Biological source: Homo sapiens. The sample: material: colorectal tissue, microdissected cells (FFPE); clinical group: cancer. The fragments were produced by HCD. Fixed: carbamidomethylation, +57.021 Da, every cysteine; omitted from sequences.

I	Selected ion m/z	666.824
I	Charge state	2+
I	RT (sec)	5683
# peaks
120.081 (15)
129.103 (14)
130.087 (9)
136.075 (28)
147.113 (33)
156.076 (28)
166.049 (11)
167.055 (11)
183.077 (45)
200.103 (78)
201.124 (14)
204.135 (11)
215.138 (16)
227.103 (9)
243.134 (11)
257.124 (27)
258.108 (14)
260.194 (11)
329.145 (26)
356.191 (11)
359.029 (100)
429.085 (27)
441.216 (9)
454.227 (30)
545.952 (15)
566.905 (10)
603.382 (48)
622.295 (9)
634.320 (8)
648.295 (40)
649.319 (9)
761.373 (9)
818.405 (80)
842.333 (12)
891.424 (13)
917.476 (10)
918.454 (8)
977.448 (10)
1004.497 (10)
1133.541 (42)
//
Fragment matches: y1 +H 156.076, y2 +T 257.124, y3 +V 356.191, y5 +YE 648.295, y6 +I 761.373, y7 +G 818.405, y8 +V 917.476, y9 +S 1004.497, y10 +E 1133.541, b2 +AQ 200.103, b3 +E 329.145, b9 977.448, y11-H2O²⁺ 622.295, b2-NH3 183.077, VT internal 201.124, QE internal 258.108, imm. Y 136.075
Proposed peptides: {"AQESVGIYEVTH": 0.99}
Monoisotopic mass: 1331.6357 Da | Protein match: CXXC motif containing zinc binding protein (CZIB, Q9NWV4) | Residues: 144-155 | Organism: Homo sapiens